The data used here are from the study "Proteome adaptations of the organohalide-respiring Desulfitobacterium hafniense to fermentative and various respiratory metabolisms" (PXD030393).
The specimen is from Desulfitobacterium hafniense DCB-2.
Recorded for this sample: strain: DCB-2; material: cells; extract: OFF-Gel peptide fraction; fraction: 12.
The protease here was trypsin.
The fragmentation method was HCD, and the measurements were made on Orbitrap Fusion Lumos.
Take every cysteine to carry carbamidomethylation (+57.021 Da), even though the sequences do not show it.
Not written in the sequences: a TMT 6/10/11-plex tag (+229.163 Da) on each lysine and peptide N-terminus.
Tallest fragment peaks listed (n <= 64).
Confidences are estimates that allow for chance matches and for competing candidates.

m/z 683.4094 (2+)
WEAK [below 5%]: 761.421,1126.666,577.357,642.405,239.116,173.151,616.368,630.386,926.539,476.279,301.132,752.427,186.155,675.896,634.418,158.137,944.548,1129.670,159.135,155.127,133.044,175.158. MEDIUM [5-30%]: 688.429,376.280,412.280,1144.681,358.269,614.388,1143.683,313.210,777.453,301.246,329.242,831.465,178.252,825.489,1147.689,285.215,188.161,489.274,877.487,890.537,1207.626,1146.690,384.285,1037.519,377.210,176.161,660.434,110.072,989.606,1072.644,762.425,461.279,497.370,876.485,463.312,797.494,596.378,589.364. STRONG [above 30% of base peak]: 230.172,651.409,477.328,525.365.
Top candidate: M[+15.9949]VLYHTK
Conf.: 0.99
Modified residues: oxidation on M1 | Theoretical neutral mass: 1364.7892 Da | Bonds covered: 6 of 6 | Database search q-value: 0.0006 | Protein: Phosphate transport regulator (Dhaf_4359, B8FVG2) | Residues: 98-104 | Observed mass: 1364.804 Da | Residues whose order the peaks leave open: none
Marked peaks:
mz,ion
376.28,y1
477.33,y2
614.39,y3
777.45,y4
890.54,y5
989.61,y6
377.21,b1
476.28,b2
589.36,b3
752.43,b4
358.27,y1-H2O
596.38,y3-H2O
412.28,b2-CH4SO
525.37,b3-CH4SO
688.43,b4-CH4SO
825.49,b5-CH4SO
926.54,b6-CH4SO
651.41,parent-CH4SO++
110.07,Imm-H
230.17,whole tag